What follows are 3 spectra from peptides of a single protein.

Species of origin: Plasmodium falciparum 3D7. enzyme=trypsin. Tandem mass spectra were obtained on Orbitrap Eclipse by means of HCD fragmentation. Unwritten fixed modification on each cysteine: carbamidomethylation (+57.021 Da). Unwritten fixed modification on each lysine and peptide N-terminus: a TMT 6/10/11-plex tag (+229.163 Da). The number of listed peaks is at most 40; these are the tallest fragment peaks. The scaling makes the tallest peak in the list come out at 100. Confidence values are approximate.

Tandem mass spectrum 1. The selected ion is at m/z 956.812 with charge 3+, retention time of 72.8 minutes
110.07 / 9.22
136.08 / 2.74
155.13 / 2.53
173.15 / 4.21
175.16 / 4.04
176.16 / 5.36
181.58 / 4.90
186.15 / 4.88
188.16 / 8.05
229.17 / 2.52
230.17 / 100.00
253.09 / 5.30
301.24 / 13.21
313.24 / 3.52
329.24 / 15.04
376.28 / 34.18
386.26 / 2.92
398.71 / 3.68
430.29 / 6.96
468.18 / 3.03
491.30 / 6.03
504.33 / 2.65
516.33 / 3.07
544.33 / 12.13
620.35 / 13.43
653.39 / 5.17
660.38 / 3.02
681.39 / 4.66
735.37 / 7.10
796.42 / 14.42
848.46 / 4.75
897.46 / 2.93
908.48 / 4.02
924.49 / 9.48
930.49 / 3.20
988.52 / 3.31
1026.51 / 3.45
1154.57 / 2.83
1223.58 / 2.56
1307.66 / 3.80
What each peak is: y1 (376.28) | y2 (491.30) | y3 (620.35) | y4 (735.37) | y5 (848.46) | y7 2+ (660.38) | b1 (329.24) | b2 (430.29) | b3 (544.33) | b4 (681.39) | b5 (796.42) | b5 2+ (398.71) | b6 (897.46) | b7 (1026.51) | b8 (1154.57) | b9-H3PO4 (1223.58) | a1 (301.24) | a3 (516.33) | a4 (653.39) | int(HD) (253.09) | int(TNHD) (468.18) | immonium H (110.07) | intact tag (230.17)
Best hit: VTNHDTEQS[Phospho]VENKLDEDK
P(correct): 0.99

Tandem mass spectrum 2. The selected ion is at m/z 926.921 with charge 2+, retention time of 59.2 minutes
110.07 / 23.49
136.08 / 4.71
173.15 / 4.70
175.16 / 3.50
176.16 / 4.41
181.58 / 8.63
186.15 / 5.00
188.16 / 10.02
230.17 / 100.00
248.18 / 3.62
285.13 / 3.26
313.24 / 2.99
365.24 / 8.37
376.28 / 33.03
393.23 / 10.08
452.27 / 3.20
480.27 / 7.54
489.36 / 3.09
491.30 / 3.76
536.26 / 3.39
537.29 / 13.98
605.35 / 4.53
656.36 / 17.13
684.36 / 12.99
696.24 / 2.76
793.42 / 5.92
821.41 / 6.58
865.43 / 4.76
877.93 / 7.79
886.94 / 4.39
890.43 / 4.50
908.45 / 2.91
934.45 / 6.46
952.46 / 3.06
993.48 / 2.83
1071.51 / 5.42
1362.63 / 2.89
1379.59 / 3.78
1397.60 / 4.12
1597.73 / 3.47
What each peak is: y1 (376.28) | y2 (491.30) | y3 (605.35) | y5 (865.43) | b1 (393.23) | b2 (480.27) | b3 (537.29) | b4 (684.36) | b5 (821.41) | y6-H3PO4 (934.45) | y7-H3PO4 (1071.51) | y7-H3PO4 2+ (536.26) | y10-H3PO4 (1362.63) | b6-H3PO4 (890.43) | b10-H3PO4 (1379.59) | a1 (365.24) | a2 (452.27) | a4 (656.36) | a5 (793.42) | p-H3PO4 2+ (877.93) | int(FH) (285.13) | immonium H (110.07) | immonium Y (136.08) | intact tag (230.17)
Best hit: YSGFHS[Phospho]MENDK
P(correct): 0.99

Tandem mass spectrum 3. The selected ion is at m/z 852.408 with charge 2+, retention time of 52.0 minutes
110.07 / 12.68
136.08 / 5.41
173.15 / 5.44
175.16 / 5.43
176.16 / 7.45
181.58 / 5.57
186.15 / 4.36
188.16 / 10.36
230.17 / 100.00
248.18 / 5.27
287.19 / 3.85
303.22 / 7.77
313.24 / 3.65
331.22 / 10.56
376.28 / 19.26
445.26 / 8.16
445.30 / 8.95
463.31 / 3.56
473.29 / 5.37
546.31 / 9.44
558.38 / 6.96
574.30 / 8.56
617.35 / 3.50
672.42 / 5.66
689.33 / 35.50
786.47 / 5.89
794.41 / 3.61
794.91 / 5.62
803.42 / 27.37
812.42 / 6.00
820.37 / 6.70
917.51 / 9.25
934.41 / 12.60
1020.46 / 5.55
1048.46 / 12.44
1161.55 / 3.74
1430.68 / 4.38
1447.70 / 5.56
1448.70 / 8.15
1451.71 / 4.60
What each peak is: y1 (376.28) | b1 (331.22) | b2 (445.26) | b3 (574.30) | b4 (689.33) | b5 (820.37) | b6 (934.41) | b7 (1048.46) | b8 (1161.55) | y2-H3PO4 (445.30) | y3-H3PO4 (558.38) | y4-H3PO4 (672.42) | y5-H3PO4 (786.47) | y6-H3PO4 (917.51) | a1 (303.22) | a3 (546.31) | a7 (1020.46) | p-H3PO4 2+ (803.42) | intact tag (230.17)
Best hit: TNEDMNNIS[Phospho]K
P(correct): 0.99

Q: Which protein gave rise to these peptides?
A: Secreted ookinete protein, putative (PF3D7_0108700, Q8I255).

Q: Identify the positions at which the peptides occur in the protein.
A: YSGFHSMENDK (706-716), VTNHDTEQSVENKLDEDK (1054-1071), TNEDMNNISK (1092-1101).

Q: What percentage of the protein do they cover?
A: Of the 1152 residues in the protein, the peptides cover 39, or 3%.